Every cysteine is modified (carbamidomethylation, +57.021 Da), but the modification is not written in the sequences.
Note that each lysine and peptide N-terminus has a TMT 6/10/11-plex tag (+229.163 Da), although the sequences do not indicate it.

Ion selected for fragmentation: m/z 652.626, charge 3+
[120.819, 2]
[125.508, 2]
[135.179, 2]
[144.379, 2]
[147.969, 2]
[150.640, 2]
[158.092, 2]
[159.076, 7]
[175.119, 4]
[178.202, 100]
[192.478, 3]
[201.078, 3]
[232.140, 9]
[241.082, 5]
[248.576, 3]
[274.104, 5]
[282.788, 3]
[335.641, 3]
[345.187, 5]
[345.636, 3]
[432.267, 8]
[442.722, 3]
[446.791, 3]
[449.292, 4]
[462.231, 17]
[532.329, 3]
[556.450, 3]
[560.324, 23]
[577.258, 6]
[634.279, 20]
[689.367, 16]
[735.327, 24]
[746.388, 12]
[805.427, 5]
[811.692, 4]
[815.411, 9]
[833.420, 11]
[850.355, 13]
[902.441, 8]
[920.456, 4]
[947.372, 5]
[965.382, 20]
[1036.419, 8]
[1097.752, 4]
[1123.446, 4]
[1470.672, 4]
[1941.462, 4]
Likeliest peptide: TTQEGSSADDTGDTEGR
Est. probability: 99%
Competing matches: none found
Modified residues: only the fixed ones
Elemental formula: C72[13C]4H123N22[15N]O37
Cleavages seen: 14 of 16
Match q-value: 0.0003
Species: Mus musculus
Fragment matches:
y1-NH3	158.092
int(SA)	159.076
y1	175.119
y2	232.140
int(EGS)	274.104
b2	432.267
y4	462.231
a3	532.329
b3	560.324
y5	577.258
y6	634.279
b4	689.367
y7	735.327
b5	746.388
a6	805.427
b6-H2O	815.411
b6	833.420
y8	850.355
b7-H2O	902.441
b7	920.456
y9-H2O	947.372
y9	965.382
y10	1036.419
y11	1123.446

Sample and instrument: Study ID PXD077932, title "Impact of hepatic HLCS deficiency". The material is from Mus musculus. Recorded for this sample: run type: fraction series; material: liver; genotype: Hlcs floxed; time: 24 h fasted; tmt mix: eGFP-injected control and iCre-injected Hlcs liver knockout; fraction: 10. The sample was digested using trypsin. Instrument: Orbitrap Fusion Lumos; fragmentation: HCD.